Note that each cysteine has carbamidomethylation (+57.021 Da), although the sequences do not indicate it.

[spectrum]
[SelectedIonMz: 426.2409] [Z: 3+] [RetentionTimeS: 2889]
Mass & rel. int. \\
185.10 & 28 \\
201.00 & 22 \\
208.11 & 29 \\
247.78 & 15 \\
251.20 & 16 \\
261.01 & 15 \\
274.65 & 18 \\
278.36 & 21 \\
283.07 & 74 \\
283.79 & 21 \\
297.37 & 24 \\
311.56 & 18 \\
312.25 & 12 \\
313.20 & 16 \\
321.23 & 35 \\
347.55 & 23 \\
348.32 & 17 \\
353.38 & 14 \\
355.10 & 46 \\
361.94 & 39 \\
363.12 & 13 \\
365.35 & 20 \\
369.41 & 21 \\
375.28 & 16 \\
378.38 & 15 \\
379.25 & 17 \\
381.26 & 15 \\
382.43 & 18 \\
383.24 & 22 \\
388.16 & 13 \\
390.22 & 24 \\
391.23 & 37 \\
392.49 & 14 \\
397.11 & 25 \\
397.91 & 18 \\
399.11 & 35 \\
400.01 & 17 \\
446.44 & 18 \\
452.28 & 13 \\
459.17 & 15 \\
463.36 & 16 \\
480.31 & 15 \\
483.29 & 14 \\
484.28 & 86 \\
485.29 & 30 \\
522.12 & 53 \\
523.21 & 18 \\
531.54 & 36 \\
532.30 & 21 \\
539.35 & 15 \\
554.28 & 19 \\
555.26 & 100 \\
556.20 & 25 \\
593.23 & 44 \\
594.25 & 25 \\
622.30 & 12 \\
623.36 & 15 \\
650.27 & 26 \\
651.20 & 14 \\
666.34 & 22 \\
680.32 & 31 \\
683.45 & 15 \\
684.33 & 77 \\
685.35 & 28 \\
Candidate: M(ox)K(+4)EIAEAYLGK(+4)
Probability: 99%
Modifications: oxidation on M1, a SILAC label on K2 and a SILAC label on K11
Matched intensity: 39%
Backbone bonds with an ion: 6 of 10
From protein: Heat shock cognate 71 kDa protein (HSPA8, P11142)
Explained peaks: {"y2": 208.11, "y5²⁺": 278.36, "b5²⁺": 297.37, "y3": 321.23, "b6²⁺": 361.94, "y7²⁺": 378.38, "b7²⁺": 397.11, "y4": 484.28, "y4+i": 485.29, "b4": 522.12, "b4+i": 523.21, "y5": 555.26, "y5+i": 556.20, "b5": 593.23, "y6": 684.33, "y6+i": 685.35}

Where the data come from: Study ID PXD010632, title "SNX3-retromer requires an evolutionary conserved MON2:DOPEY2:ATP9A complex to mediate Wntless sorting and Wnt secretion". The sample was sourced from Homo sapiens. Sample details: strain: RPE-1; material: cell lysate; extract: GFP nanotrap immunoprecipitation; silac channels: GFP (light), GFP-SNX3 (medium), GFP-SNX12 (heavy). The proteins had been digested by trypsin. Acquired on LTQ Orbitrap Velos with CID. Low-resolution MS/MS; allow 0.5 m/z on fragment masses.